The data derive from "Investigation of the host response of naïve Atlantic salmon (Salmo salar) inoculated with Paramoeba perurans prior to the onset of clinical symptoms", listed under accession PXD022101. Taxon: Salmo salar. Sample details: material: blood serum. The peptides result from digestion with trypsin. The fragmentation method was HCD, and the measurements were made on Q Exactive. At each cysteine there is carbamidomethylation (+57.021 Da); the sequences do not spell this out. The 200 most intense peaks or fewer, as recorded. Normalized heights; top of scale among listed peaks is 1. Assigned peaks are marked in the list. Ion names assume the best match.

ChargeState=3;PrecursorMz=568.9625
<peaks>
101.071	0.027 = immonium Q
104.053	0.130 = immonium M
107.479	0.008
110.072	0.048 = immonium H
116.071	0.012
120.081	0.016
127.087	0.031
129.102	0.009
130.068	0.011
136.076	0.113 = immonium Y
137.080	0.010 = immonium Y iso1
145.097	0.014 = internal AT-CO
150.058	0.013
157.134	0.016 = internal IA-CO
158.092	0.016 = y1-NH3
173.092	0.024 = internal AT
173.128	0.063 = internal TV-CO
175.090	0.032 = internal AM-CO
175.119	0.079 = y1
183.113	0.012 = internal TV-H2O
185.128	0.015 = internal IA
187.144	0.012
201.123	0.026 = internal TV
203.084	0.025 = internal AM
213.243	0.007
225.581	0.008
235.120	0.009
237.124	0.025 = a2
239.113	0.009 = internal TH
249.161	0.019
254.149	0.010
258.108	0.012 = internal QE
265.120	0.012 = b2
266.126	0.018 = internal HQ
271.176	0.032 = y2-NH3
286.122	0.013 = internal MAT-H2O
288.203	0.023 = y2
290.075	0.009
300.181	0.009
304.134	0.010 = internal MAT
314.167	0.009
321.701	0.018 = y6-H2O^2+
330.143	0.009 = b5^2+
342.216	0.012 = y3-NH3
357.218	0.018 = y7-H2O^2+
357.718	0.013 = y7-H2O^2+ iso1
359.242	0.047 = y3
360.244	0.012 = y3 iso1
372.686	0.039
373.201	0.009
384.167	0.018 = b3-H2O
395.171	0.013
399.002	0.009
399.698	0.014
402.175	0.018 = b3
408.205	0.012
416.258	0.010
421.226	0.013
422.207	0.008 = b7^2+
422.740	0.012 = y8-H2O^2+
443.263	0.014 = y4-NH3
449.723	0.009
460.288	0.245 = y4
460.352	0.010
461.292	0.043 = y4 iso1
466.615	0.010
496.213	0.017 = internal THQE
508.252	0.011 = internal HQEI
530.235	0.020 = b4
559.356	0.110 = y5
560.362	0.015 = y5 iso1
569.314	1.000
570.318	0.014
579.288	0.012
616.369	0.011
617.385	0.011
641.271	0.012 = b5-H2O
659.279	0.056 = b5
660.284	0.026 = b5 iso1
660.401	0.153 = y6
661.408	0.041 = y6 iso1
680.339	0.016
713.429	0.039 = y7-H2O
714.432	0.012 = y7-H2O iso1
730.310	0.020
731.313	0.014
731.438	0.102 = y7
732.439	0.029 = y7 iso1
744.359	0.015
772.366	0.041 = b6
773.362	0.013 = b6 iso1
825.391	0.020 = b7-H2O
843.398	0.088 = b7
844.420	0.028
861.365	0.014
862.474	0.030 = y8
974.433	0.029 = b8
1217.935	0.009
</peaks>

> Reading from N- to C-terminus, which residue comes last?
R, arginine.

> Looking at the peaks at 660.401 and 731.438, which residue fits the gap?
gap=71.037; residue=alanine (A); residue mass=71.037

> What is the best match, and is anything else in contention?
YTHQEIAMATVTALR 99%

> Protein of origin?
Fructose-bisphosphate aldolase A (B5DGM7), residues 244 to 258.

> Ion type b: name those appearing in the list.
b2, b3, b4, b5, b6, b7 and b8.

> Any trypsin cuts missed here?
The peptide contains none.

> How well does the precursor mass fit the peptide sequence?
Calc. m/z 568.9628, error -0.5 ppm.